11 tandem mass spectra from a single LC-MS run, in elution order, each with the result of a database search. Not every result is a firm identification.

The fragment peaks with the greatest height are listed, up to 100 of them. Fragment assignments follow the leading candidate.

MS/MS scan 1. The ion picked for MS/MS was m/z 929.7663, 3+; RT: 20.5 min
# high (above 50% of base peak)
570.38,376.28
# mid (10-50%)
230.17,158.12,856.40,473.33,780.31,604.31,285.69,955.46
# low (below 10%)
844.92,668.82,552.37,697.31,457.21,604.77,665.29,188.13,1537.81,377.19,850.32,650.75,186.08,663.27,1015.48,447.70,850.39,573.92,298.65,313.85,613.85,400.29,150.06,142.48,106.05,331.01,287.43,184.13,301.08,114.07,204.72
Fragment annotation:
- cleaved tag, 230.17
- y3++, 285.69
- y1, 376.28
- b7++, 457.21
- y2, 473.33
- y3-H2O, 552.37
- y3, 570.38
- b4, 604.31
- b11++, 665.29
- b6, 856.40
Proposed peptide: [+229.1629]-TGSEHN[+0.9840]GPM[+15.9949]DGQSGSETSPDPPK[+229.1629], probability 75%; alternatively [+229.1629]-TGSEHN[+0.9840]GP[+15.9949]MDGQSGSETSPDPPK[+229.1629], probability 10%
Localization is not certain.
Source protein: Heat shock 70 kDa protein 4L (Hspa4l, P48722)
Protein positions: 802-824

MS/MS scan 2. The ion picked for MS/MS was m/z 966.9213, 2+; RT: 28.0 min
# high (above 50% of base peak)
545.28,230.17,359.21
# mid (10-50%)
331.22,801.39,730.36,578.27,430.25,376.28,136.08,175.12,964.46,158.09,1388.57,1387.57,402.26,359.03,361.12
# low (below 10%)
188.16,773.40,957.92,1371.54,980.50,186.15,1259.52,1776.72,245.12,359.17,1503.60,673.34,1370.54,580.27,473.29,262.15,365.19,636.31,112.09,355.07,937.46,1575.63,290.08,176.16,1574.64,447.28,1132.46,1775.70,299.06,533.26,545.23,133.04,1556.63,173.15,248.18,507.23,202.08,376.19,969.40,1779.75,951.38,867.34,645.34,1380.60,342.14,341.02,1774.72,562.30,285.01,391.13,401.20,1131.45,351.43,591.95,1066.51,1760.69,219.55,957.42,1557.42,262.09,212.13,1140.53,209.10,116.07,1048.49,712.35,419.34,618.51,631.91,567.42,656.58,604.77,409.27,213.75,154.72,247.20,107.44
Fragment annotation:
- R-NH3 immonium, 112.09
- C(cam) immonium, 133.04
- Y immonium, 136.08
- y1-NH3, 158.09
- y1, 175.12
- internal NS, 202.08
- cleaved tag, 230.17
- y2-NH3, 245.12
- internal TC[+57.0215], 262.09
- y2, 262.15
- internal C[+57.0215]E, 290.08
- a1, 331.22
- y3-NH3, 359.17
- b1, 359.21
- internal C[+57.0215]EA, 361.12
- y3, 376.19
- internal TC[+57.0215]E, 391.13
- a2, 402.26
- b2, 430.25
- y4, 507.23
- b3, 545.28
- y5, 578.27
- a4, 645.34
- b4, 673.34
- b5-H2O, 712.35
- b5, 730.36
- a6, 773.40
- b6, 801.39
- y7, 867.34
- p-H2O++, 957.42
- p-NH3++, 957.92
- b7, 964.46
- b8-NH3, 1048.49
- y9, 1131.45
- y9 isotope, 1132.46
- y11, 1259.52
- y12-NH3, 1370.54
- y12-NH3 isotope, 1371.54
- y12, 1387.57
- y12 isotope, 1388.57
Proposed peptide: [+229.1629]-EADQGAYTC[+57.0215]EAMNSR with an M+1 precursor, probability 90%
Chemical formula: C74[13C]4H123N22[15N]O30S2
Source protein: Basement membrane-specific heparan sulfate proteoglycan core protein (Hspg2, Q05793)
Protein positions: 471-485

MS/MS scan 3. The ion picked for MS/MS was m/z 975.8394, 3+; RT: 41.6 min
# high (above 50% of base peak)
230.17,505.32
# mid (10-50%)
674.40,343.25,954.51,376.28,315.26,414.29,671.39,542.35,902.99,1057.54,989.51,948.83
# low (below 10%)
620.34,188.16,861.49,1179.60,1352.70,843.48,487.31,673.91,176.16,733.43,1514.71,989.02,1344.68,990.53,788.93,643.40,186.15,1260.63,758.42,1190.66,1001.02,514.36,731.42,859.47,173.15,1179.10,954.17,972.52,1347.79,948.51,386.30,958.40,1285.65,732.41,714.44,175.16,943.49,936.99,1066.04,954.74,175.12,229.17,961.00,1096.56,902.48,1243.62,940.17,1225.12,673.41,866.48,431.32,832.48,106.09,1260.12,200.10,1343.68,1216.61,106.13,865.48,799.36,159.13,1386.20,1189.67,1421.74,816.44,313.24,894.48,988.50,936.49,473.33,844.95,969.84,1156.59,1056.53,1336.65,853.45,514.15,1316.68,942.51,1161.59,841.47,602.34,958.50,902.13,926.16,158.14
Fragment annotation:
- internal AQ, 200.10
- cleaved tag, 230.17
- a1, 315.26
- b1, 343.25
- y1, 376.28
- a2, 386.30
- b2, 414.29
- y2-H2O, 487.31
- y2, 505.32
- a3, 514.36
- b3, 542.35
- y3-H2O, 602.34
- y3, 620.34
- a4, 643.40
- b4, 671.39
- y7++, 674.40
- y4, 733.43
- b5, 758.42
- y9++, 788.93
- b6-H2O, 841.47
- y5-H2O, 843.48
- y10-NH3++, 844.95
- y10++, 853.45
- b6, 859.47
- y5, 861.49
- y11-NH3++, 894.48
- y11++, 902.99
- b7-CH4SO, 942.51
- p-CH4SO+++, 954.51
- p-H2O+++, 969.84
- y6-H2O, 972.52
- b7-H2O, 988.50
- y6, 990.53
- b8-CH4SO, 1057.54
- b10-CH4SO, 1285.65
- y7, 1347.79
- b12-CH4SO, 1514.71
Proposed peptide: [+229.1629]-LAQESTM[+15.9949]DVENDK[+229.1629]Q[+0.9840]QLDEK[+229.1629], probability 85%; alternatively [+229.1629]-LAQESTM[+15.9949]DVEN[+0.9840]DK[+229.1629]QQLDEK[+229.1629], probability 10%
Localization is not certain.
Chemical formula: C114[13C]12H208N27[15N]3O46S
Source protein: Myosin-1 (Myh1, Q5SX40)
Protein positions: 1068-1086

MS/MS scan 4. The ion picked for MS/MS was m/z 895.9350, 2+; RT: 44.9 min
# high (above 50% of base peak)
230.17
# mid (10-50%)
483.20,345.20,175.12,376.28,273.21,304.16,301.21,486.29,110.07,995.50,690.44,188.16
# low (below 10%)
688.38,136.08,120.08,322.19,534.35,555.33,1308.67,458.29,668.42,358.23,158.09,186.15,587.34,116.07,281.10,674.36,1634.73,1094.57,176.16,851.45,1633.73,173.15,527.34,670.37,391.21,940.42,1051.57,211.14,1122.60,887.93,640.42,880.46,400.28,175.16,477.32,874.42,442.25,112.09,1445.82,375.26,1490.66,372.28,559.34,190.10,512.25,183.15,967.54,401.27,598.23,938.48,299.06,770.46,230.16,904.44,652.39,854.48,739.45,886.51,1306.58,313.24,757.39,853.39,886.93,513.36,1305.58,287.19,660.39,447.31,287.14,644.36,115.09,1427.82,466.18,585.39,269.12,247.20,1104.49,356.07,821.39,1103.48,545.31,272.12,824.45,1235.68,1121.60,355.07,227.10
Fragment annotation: -
Proposed peptide: not identified

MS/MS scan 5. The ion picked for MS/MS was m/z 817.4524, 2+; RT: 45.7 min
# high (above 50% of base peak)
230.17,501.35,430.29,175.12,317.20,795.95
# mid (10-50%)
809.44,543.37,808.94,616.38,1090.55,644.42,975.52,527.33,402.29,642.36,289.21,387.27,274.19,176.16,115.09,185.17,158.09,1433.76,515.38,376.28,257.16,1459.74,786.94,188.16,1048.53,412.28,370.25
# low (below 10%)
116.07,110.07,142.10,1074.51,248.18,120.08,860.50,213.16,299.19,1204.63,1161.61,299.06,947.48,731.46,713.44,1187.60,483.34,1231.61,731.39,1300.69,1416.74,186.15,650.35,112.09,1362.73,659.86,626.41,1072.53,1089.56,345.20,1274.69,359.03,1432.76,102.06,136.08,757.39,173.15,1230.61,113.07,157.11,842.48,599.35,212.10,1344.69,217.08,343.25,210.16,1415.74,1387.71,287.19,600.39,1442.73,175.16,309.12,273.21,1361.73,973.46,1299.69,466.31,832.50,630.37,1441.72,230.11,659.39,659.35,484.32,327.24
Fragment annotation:
- E immonium, 102.06
- R-NH3 immonium, 112.09
- y1-H2O, 157.11
- y1-NH3, 158.09
- y1, 175.12
- internal LV-CO, 185.17
- internal LV, 213.16
- internal SE, 217.08
- cleaved tag, 230.17
- y2-NH3, 257.16
- y2, 274.19
- a1, 289.21
- b1, 317.20
- y3-NH3, 370.25
- y3, 387.27
- a2, 402.29
- b2-H2O, 412.28
- b2, 430.29
- a3, 515.38
- y4-NH3, 527.33
- b3, 543.37
- b4-H2O, 626.41
- y5-NH3, 642.36
- b4, 644.42
- y11-H2O++, 650.35
- y11++, 659.35
- y5, 659.39
- b5-H2O, 713.44
- y6-NH3, 757.39
- p-NH3++, 808.94
- p-NH3++ isotope, 809.44
- a6, 832.50
- b6-H2O, 842.48
- b6, 860.50
- y8-NH3, 973.46
- b7, 975.52
- b8-H2O, 1072.53
- y9-NH3, 1074.51
- b8, 1090.55
- y10-NH3, 1187.60
- y10, 1204.63
- b9-NH3, 1230.61
- b9-NH3 isotope, 1231.61
- y11-H2O, 1299.69
- y11-NH3, 1300.69
Proposed peptide: [+229.1629]-SLLTSEDDR[+0.9840]LVR, probability 90%
Chemical formula: C66[13C]4H121N18[15N]O25
Source protein: Supervillin (Svil, Q8K4L3)
Protein positions: 422-433

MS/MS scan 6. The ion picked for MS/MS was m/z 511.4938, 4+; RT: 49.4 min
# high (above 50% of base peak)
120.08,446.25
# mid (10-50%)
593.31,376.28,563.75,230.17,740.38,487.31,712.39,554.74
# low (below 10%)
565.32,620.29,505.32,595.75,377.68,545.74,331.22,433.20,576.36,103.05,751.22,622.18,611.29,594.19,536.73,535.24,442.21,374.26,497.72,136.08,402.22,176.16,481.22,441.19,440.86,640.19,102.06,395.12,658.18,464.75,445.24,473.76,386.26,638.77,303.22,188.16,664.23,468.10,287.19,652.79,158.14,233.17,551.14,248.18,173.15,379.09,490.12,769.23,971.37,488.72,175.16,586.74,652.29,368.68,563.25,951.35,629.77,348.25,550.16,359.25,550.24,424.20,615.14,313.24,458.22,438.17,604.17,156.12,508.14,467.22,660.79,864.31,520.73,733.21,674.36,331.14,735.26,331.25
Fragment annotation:
- E immonium, 102.06
- F immonium, 120.08
- cleaved tag, 230.17
- a1, 303.22
- b1, 331.22
- y1-NH3, 359.25
- y1, 376.28
- b2, 446.25
- y2-H2O, 487.31
- y2, 505.32
- y9-CH4SO++, 563.75
- a3, 565.32
- y3, 576.36
- y9-H2O++, 586.74
- b3, 593.31
- y9++, 595.75
- y10-CH4SO++, 620.29
- y10++, 652.29
- y10++ isotope, 652.79
- a4, 712.39
- b4, 740.38
Proposed peptide: [+229.1629]-TDFFIGGEEGM[+15.9949]AEK[+229.1629], carrying a calcium ion in place of two protons (+37.947 Da) at an undetermined site, probability 90%
Source protein: Nuclear migration protein nudC (Nudc, O35685)
Protein positions: 40-53

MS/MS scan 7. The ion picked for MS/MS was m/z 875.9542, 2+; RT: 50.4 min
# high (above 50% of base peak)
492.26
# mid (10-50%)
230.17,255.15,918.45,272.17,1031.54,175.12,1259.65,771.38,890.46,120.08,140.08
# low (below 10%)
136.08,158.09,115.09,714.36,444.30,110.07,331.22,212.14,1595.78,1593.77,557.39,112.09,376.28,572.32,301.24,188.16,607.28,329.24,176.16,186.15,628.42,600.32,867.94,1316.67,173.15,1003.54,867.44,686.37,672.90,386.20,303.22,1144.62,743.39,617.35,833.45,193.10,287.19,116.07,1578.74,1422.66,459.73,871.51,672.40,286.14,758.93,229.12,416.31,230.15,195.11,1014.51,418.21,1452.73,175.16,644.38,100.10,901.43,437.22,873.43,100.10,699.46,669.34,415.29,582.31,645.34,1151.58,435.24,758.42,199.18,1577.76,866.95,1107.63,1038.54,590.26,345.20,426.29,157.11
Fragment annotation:
- R-NH3 immonium, 112.09
- F immonium, 120.08
- Y immonium, 136.08
- y1-H2O, 157.11
- y1-NH3, 158.09
- y1, 175.12
- internal ID, 229.12
- cleaved tag, 230.17
- y2-NH3, 255.15
- y2, 272.17
- internal IDG, 286.14
- a1, 301.24
- b1, 329.24
- y3-NH3, 418.21
- y3, 435.24
- y4, 492.26
- a4, 572.32
- b4-H2O, 582.31
- y5-NH3, 590.26
- b4, 600.32
- y5, 607.28
- a5, 686.37
- b5, 714.36
- a6, 743.39
- b6, 771.38
- y7, 833.45
- p-H2O++, 866.95
- p-NH3++, 867.44
- p-NH3++ isotope, 867.94
- a7, 890.46
- b7-NH3, 901.43
- b7, 918.45
- a8, 1003.54
- b8-NH3, 1014.51
- b8, 1031.54
- b9, 1144.62
- y10, 1151.58
- b10, 1259.65
- b11, 1316.67
- y13, 1422.66
Proposed peptide: [+229.1629]-VD[-18.0106]SSNGFLIDGYPR, probability 55%; alternatively [+229.1629]-VDSS[-18.0106]NGFLIDGYPR, probability 15%; alternatively [+229.1629]-VDS[-18.0106]SNGFLIDGYPR, probability 15%
Localization is not certain.
Source protein: Adenylate kinase isoenzyme 1 (Ak1, Q9R0Y5)
Protein positions: 84-97

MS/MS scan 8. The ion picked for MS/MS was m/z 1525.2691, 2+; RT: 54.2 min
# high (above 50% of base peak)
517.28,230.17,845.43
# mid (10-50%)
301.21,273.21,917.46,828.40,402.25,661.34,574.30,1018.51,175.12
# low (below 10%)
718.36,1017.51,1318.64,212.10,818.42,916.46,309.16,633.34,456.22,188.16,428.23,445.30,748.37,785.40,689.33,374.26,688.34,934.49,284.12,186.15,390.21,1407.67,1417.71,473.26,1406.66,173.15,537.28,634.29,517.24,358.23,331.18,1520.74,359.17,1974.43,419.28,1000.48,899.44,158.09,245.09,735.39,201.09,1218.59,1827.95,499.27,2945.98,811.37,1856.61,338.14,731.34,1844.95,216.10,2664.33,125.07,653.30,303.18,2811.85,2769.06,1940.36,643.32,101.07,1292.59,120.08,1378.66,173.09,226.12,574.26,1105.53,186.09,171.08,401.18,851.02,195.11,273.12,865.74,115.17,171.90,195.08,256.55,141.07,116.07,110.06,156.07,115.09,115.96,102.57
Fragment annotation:
- Q immonium, 101.07
- F immonium, 120.08
- y1-NH3, 158.09
- internal AT, 173.09
- y1, 175.12
- internal GQ, 186.09
- internal PP, 195.11
- internal AE, 201.09
- internal PN, 212.10
- internal SQ, 216.10
- cleaved tag, 230.17
- internal SGQ, 273.12
- a1, 273.21
- b1, 301.21
- y2, 303.18
- internal PPN, 309.16
- internal PNF, 359.17
- a2, 374.26
- y3, 390.21
- b2, 402.25
- internal PPNF, 456.22
- b3-H2O, 499.27
- b3, 517.28
- y4, 537.28
- internal PNFSQ, 574.26
- b4, 574.30
- a5, 633.34
- y5-NH3, 634.29
- b5-H2O, 643.32
- b5, 661.34
- b6, 718.36
- y6-NH3, 731.34
- y6, 748.37
- b7-H2O, 828.40
- y7, 845.43
- b8-H2O, 899.44
- y8, 916.46
- b8, 917.46
- b9-H2O, 1000.48
- y9, 1017.51
- y9 isotope, 1018.51
- b10, 1105.53
- y12, 1318.64
- a13, 1378.66
- b13, 1406.66
- b13 isotope, 1407.67
- y13, 1417.71
Proposed peptide: [+229.1629]-ATN[+0.9840]GSGQATSTAELLVTAETAPPNFSQR, probability 99%
Chemical formula: C126[13C]4H210N35[15N]O48
Source protein: Titin (Ttn, A2ASS6)
Protein positions: 82-109

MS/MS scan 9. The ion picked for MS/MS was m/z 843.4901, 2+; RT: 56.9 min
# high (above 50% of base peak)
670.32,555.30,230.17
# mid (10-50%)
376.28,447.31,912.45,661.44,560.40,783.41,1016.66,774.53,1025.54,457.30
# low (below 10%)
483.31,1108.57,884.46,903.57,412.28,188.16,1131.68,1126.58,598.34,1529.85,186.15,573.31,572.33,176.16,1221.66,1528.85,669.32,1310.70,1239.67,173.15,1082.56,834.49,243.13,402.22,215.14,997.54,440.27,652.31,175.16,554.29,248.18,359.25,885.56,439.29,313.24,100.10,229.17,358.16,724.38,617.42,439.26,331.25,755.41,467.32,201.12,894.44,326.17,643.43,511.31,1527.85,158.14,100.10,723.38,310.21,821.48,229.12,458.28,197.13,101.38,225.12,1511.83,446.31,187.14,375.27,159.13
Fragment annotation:
- internal LT-CO, 187.14
- internal LT-H2O, 197.13
- internal DL-CO, 201.12
- internal LT, 215.14
- internal LE-H2O, 225.12
- internal DL, 229.12
- cleaved tag, 230.17
- internal LE, 243.13
- internal DLE, 358.16
- y1-NH3, 359.25
- y1, 376.28
- b2-H2O, 440.27
- y2, 447.31
- b2, 458.28
- b3, 555.30
- y3, 560.40
- y4-H2O, 643.43
- b4-H2O, 652.31
- y4, 661.44
- b4, 670.32
- a5, 755.41
- y5, 774.53
- b5, 783.41
- p-H2O++, 834.49
- a6, 884.46
- y6-H2O, 885.56
- b6-H2O, 894.44
- y6, 903.57
- b6, 912.45
- a7, 997.54
- y7, 1016.66
- b7, 1025.54
- b8-H2O, 1108.57
- b8, 1126.58
- y8, 1131.68
- b9-H2O, 1221.66
- b9, 1239.67
- b10, 1310.70
Proposed peptide: [+229.1629]-DID[-18.0106]DLELTLAK[+229.1629], probability 60%; alternatively [+229.1629]-D[-18.0106]IDDLELTLAK[+229.1629], probability 30%
Localization is not certain.

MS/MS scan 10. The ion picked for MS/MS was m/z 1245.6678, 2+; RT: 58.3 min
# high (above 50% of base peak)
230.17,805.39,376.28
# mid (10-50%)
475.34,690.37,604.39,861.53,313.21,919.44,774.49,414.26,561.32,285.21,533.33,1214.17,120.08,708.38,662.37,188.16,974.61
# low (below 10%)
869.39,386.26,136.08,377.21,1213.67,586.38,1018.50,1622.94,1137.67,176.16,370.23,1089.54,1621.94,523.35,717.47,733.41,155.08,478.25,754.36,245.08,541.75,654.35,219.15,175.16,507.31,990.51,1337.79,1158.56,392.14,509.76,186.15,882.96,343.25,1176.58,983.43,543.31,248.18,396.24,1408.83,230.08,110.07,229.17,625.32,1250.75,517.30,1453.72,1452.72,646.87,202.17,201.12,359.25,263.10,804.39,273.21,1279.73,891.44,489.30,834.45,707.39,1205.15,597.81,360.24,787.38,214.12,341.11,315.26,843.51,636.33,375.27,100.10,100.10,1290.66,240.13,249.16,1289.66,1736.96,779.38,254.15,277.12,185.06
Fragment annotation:
- F immonium, 120.08
- Y immonium, 136.08
- cleaved tag, 230.17
- y1-NH3, 359.25
- y1, 376.28
- b1, 377.21
- internal FEN[+0.9840], 392.14
- b2-CH4SO, 414.26
- y2, 475.34
- b2, 478.25
- b3-CH4SO, 561.32
- y3-H2O, 586.38
- y3, 604.39
- b3, 625.32
- b4-CH4SO, 690.37
- y4, 717.47
- b4, 754.36
- y5, 774.49
- b5-CH4SO, 805.39
- y6-H2O, 843.51
- y6, 861.53
- b5, 869.39
- b6-CH4SO, 919.44
- y7, 974.61
- b6, 983.43
- b7-CH4SO, 1018.50
- b8-CH4SO, 1089.54
- y8, 1137.67
- b9-CH4SO, 1176.58
- p-CH4SO++, 1213.67
- p-CH4SO++ isotope, 1214.17
- y9, 1250.75
- b10-CH4SO, 1289.66
- b10-CH4SO isotope, 1290.66
- y10, 1337.79
- y11, 1408.83
- b11-CH4SO, 1452.72
- b11-CH4SO isotope, 1453.72
- y13, 1621.94
- y13 isotope, 1622.94
- y14, 1736.96
Proposed peptide: [+229.1629]-M[+15.9949]TFEN[+0.9840]NVASLYLSGIEVK[+229.1629], probability 99%
Chemical formula: C106[13C]8H182N22[15N]2O35S
Source protein: Titin (Ttn, A2ASS6)
Protein positions: 5422-5439

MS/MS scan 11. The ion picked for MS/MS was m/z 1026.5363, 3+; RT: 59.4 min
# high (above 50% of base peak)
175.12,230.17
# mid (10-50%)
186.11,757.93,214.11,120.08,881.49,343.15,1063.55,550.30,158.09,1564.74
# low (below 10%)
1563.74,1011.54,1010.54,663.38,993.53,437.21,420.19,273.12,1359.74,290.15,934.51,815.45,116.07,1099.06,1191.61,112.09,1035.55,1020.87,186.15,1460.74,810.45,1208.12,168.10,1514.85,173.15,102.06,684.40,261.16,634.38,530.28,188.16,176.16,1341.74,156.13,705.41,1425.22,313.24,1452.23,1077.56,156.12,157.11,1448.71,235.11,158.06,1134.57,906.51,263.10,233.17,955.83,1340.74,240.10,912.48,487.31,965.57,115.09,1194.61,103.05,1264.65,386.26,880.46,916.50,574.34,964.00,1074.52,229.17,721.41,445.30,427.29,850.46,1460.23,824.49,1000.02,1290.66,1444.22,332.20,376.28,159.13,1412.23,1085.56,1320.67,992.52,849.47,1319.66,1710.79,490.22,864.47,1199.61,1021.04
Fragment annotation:
- E immonium, 102.06
- R-NH3 immonium, 112.09
- F immonium, 120.08
- y1-H2O, 157.11
- y1-NH3, 158.09
- y1, 175.12
- cleaved tag, 230.17
- internal FL-CO, 233.17
- internal FS, 235.11
- internal FL, 261.16
- internal DF, 263.10
- y2-NH3, 273.12
- y2, 290.15
- y5++, 332.20
- y3-NH3, 420.19
- y3, 437.21
- internal K[+229.1629]E, 487.31
- y4, 550.30
- internal FK[+229.1629]E, 634.38
- y5, 663.38
- y9++, 684.40
- internal FK[+229.1629]EA, 705.41
- y10++, 757.93
- y6, 810.45
- y11++, 815.45
- y7-NH3, 864.47
- y7, 881.49
- a5, 906.51
- b5-H2O, 916.50
- b5, 934.51
- y8-H2O, 992.52
- y8, 1010.54
- y8 isotope, 1011.54
- p-NH3+++, 1020.87
- a6, 1035.55
- b6, 1063.55
- b13++, 1099.06
- b14++, 1134.57
- b7, 1191.61
- b15-NH3++, 1199.61
- b15++, 1208.12
- b16++, 1264.65
- b8, 1319.66
- b8 isotope, 1320.67
- b9, 1448.71
- b19++, 1452.23
- y10, 1514.85
- b10, 1563.74
- b10 isotope, 1564.74
- b11, 1710.79
Proposed peptide: [+229.1629]-IEFSK[+100.0160]EQQEDFK[+229.1629]EAFLLFDR, probability 85%
Chemical formula: C136[13C]8H215N29[15N]2O43
Source protein: Myosin light chain 1/3, skeletal muscle isoform (Myl1, P05977)
Protein positions: 39-58

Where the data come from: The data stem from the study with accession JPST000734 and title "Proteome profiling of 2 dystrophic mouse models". Species of origin: Mus musculus. Conditions of this sample: strain: C57BL/6 background; material: tibialis anterior muscle; health: mixed: healthy and Duchenne muscular dystrophy models; multiplexed genotypes: wild type, mdx, mdx52 (3 mice each); fraction: IEF fraction 18. The digest was prepared with trypsin. Acquisition details: instrument Q Exactive, fragmentation HCD.